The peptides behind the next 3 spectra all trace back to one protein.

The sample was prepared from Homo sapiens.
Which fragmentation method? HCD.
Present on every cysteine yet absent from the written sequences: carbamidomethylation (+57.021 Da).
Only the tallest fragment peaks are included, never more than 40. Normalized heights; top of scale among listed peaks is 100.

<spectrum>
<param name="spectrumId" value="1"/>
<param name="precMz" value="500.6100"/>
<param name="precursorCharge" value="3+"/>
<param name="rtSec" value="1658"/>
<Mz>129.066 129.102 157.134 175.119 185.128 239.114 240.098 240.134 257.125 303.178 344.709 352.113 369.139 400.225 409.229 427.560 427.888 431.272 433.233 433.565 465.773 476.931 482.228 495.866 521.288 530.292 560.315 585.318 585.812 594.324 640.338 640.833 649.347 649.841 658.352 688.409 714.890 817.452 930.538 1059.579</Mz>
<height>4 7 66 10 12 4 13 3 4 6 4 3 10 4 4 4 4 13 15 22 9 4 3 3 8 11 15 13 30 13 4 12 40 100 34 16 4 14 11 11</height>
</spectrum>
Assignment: AIQQELEKEKQR
Est. probability: 99%
Assignments: a2 = 157.13 | y1 = 175.12 | b2 = 185.13 | int QQ = 257.13 | y2 = 303.18 | y5(2+) = 344.71 | y6-H2O(2+) = 400.23 | y6(2+) = 409.23 | y3 = 431.27 | y7(2+) = 465.77 | y11(3+) = 476.93 | y8-H2O(2+) = 521.29 | y8(2+) = 530.29 | y4 = 560.32 | y9-H2O(2+) = 585.32 | y9-NH3(2+) = 585.81 | y9(2+) = 594.32 | y10-H2O(2+) = 649.35 | y10-NH3(2+) = 649.84 | y10(2+) = 658.35 | y5 = 688.41 | y11(2+) = 714.89 | y6 = 817.45 | y7 = 930.54 | y8 = 1059.58

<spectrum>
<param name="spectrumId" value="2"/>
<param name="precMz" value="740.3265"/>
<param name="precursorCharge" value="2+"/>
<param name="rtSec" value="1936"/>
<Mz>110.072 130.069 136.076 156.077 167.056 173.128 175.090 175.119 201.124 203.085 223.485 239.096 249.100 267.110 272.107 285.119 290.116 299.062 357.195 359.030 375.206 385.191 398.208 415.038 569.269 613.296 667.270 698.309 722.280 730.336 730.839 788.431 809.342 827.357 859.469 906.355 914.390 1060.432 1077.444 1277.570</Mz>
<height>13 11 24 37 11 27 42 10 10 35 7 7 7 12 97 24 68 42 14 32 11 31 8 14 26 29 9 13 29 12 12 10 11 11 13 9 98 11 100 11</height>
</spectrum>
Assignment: MASIYSEEGNIEH
Est. probability: 99%
Assignments: H immonium = 110.07 | Y immonium = 136.08 | y1 = 156.08 | int SI-CO = 173.13 | a2 = 175.09 | int SI = 201.12 | b2 = 203.09 | y2-H2O = 267.11 | b3-H2O = 272.11 | y2 = 285.12 | b3 = 290.12 | b4-H2O = 385.19 | y3 = 398.21 | y5 = 569.27 | y6 = 698.31 | y7-H2O = 809.34 | y7 = 827.36 | y8 = 914.39 | y9-NH3 = 1060.43 | y9 = 1077.44 | y11 = 1277.57

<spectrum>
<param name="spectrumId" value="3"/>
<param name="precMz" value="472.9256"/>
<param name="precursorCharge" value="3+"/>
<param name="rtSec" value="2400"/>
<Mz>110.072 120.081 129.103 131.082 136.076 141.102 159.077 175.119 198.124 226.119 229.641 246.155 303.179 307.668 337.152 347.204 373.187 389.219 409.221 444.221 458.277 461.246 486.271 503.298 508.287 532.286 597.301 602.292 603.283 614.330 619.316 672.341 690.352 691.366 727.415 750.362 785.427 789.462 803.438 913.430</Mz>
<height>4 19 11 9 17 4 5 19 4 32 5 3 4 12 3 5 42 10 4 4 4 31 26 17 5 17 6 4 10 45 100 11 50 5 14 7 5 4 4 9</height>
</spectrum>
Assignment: PQFLQLASANTAR
Est. probability: 99%
Assignments: F immonium = 120.08 | int AS-CO = 131.08 | int AS = 159.08 | y1 = 175.12 | a2 = 198.12 | b2 = 226.12 | y2 = 246.16 | y3 = 347.20 | b3 = 373.19 | int QFL = 389.22 | y4-NH3 = 444.22 | a4 = 458.28 | y4 = 461.25 | b4 = 486.27 | y5 = 532.29 | b5-NH3 = 597.30 | y6-NH3 = 602.29 | b5 = 614.33 | y6 = 619.32 | y7-H2O = 672.34 | y7 = 690.35 | b6 = 727.42 | y8-H2O = 785.43 | y8 = 803.44

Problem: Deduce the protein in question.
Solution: STAM-binding protein (STAMBP, O95630).

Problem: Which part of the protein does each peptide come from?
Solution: MASIYSEEGNIEH (46-58), AIQQELEKEKQR (137-148), PQFLQLASANTAR (265-277).

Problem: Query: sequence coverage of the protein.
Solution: The covered part amounts to 38 of 424 residues (9%).